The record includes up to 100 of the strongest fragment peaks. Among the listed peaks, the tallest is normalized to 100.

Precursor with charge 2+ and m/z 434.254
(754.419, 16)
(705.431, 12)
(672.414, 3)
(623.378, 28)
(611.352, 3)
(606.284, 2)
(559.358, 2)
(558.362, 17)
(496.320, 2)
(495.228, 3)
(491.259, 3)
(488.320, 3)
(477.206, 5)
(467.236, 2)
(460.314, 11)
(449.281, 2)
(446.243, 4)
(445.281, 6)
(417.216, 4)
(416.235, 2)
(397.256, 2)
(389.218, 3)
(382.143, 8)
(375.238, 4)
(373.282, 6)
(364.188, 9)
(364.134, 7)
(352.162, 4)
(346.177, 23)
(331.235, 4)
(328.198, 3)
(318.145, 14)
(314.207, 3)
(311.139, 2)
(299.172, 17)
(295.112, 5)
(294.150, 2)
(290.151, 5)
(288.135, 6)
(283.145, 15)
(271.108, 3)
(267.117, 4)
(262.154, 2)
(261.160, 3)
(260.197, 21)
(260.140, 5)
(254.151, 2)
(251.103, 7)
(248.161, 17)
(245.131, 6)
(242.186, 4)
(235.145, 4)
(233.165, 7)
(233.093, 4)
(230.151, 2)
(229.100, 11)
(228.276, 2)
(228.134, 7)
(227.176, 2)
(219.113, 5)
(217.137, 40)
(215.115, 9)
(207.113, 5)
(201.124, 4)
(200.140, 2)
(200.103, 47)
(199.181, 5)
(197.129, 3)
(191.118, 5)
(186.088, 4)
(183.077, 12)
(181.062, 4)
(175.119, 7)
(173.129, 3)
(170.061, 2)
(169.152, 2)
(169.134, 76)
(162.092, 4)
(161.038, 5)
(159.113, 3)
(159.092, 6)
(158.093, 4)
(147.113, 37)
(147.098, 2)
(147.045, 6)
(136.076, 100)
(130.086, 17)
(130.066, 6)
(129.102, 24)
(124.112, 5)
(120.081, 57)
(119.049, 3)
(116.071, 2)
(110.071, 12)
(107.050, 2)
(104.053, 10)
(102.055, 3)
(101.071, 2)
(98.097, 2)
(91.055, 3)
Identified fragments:
* 147.113 = y1
* 260.197 = y2
* 373.282 = y3
* 460.314 = y4
* 623.378 = y5
* 754.419 = y6
* 245.131 = b2
* 495.228 = b4
* 129.102 = y1-H2O
* 130.086 = y1-NH3
* 242.186 = y2-H2O
* 217.137 = a2
* 467.236 = a4
* 314.207 = SLI internal
* 346.177 = YSL-H2O internal
* 364.134 = MYS-H2O internal
* 364.188 = YSL internal
* 382.143 = MYS internal
* 104.053 = imm. M
* 136.076 = imm. Y
Leading candidate: LMYSLIK
ID confidence: very strong
Other contenders: none found
Calculated monoisotopic mass: 866.4936 Da; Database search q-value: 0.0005; Observed mass: 866.493 Da

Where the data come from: The biological source of the sample is Bombyx mori. The sample: material: whole animal; time: egg, freshly laid (white); stage: egg. Digestion enzyme: trypsin. Recorded with HCD fragmentation (instrument: Orbitrap Exploris 480).